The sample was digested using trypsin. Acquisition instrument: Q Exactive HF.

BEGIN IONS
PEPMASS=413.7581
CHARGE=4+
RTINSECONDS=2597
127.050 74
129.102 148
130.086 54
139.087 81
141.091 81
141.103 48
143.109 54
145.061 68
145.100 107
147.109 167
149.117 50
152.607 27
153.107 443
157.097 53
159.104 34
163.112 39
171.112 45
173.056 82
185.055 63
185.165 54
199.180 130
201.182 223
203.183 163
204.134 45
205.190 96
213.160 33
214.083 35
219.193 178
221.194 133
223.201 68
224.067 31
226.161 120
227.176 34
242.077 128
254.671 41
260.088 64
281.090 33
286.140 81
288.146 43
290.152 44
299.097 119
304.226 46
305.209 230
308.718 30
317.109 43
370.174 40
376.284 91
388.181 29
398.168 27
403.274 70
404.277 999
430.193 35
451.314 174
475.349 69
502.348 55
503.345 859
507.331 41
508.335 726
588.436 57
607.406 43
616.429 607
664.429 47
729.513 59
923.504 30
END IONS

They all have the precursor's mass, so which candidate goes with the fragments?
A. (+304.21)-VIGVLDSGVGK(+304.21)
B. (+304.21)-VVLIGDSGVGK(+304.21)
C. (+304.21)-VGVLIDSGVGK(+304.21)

Option B.

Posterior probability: 0.98
Fragment ions: 451.314 y1 | 226.161 y1²⁺ | 508.335 y2 | 254.671 y2²⁺ | 607.406 y3 | 664.429 y4 | 923.504 y7 | 404.277 b1 | 503.345 b2 | 616.429 b3 | 729.513 b4 | 376.284 a1 | 475.349 a2 | 588.436 a3 | 127.050 SG-H2O internal | 129.102 GV-CO internal | 145.061 SG internal | 157.097 GV internal | 171.112 IG internal | 173.056 GD internal | 185.165 VL-CO internal | 213.160 VL internal | 242.077 GDS-H2O internal | 260.088 GDS internal | 286.140 IGD internal | 317.109 GDSG internal | 305.209 tag ion